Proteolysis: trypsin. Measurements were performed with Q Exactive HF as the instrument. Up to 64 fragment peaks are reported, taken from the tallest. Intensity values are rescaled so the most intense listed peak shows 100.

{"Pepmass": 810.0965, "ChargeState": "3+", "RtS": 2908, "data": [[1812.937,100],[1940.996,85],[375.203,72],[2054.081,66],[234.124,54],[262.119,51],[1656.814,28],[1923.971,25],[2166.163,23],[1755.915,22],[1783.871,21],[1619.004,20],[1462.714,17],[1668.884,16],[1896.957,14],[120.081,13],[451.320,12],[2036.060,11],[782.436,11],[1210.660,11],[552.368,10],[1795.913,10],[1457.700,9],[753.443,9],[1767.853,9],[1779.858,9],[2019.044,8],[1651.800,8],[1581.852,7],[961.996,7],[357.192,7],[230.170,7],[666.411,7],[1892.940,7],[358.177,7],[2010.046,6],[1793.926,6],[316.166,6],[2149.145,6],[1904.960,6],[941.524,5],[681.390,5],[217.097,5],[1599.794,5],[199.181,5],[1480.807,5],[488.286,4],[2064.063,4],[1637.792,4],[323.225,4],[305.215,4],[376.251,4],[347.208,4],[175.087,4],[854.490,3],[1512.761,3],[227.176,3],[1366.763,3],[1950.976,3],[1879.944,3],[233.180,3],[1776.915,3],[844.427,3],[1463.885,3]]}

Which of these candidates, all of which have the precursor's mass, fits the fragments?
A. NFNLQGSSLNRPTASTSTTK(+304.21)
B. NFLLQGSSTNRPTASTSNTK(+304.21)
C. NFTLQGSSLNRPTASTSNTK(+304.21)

B.

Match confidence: secure, 99%
Matched peaks: 1812.94 [y15], 1941.00 [y16], 375.20 [b3], 2054.08 [y17], 234.12 [a2], 262.12 [b2], 1923.97 [y16-NH3], 1755.92 [y14], 1668.88 [y13], 120.08 [F immonium], 451.32 [y1], 2036.06 [y17-H2O], 1210.66 [y9], 552.37 [y2], 1795.91 [y15-NH3], 753.44 [y4], 1581.85 [y12], 962.00 [y16-H2O++], 357.19 [b3-H2O], 666.41 [y3], 358.18 [b3-NH3], 2149.15 [y18-H2O], 941.52 [y6], 199.18 [LL-CO internal], 1480.81 [y11], 488.29 [b4], 305.22 [tag ion], 347.21 [a3], 854.49 [y5], 227.18 [LL internal], 1366.76 [y10]